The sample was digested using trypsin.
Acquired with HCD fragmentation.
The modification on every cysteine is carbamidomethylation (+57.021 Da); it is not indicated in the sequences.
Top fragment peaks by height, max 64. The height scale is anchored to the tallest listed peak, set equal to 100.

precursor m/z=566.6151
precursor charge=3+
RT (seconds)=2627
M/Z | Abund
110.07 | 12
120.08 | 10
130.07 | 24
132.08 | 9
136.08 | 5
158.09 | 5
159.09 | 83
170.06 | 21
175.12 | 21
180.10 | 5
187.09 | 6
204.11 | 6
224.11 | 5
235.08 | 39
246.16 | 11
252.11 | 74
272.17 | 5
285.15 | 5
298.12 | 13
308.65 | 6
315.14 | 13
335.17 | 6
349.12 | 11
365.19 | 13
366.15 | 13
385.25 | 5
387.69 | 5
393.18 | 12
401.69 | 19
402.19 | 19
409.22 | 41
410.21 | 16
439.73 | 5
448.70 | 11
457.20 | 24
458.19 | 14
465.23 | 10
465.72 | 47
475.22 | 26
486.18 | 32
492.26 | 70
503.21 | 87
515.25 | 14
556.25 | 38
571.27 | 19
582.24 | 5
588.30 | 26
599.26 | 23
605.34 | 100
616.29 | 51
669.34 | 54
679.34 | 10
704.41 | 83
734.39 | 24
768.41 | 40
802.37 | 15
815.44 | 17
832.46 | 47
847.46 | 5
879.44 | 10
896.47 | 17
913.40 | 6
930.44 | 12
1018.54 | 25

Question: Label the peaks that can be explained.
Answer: {"175.12": "y1", "246.16": "y2", "409.22": "y3", "556.25": "y4", "669.34": "y5", "335.17": "y5++", "768.41": "y6", "896.47": "y7", "252.11": "b2", "366.15": "b3", "503.21": "b4", "616.29": "b5", "308.65": "b5++", "802.37": "b6", "401.69": "b6++", "930.44": "b7", "465.72": "b7++", "515.25": "b8++", "158.09": "y1-NH3", "492.26": "y4-CH4SO", "605.34": "y5-CH4SO", "704.41": "y6-CH4SO", "832.46": "y7-CH4SO", "879.44": "y7-NH3", "1018.54": "y8-CH4SO", "235.08": "b2-NH3", "349.12": "b3-NH3", "486.18": "b4-NH3", "599.26": "b5-NH3", "393.18": "b6-NH3++", "913.40": "b7-NH3", "457.20": "b7-NH3++", "224.11": "a2", "475.22": "a4", "588.30": "a5", "315.14": "int WQ", "365.19": "int NHI", "110.07": "immonium H", "136.08": "immonium Y", "159.09": "immonium W", "402.19": "b6++ isotope"}

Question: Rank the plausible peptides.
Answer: NHNHIWQVLM(+15.99)YAR (99%)

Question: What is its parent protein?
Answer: AKT-interacting protein (AKTIP, Q9H8T0), residues 170 to 182.

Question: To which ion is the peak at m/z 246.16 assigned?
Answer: The peak at m/z 246.16 is the ion y2, which here means the last 2 residues (AR), charge 1+.

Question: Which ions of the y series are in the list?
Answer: y1, y2, y3, y4, y5, y6 and y7.

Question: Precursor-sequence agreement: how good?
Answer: The calculated m/z is 566.6158, so the error is -1.3 ppm.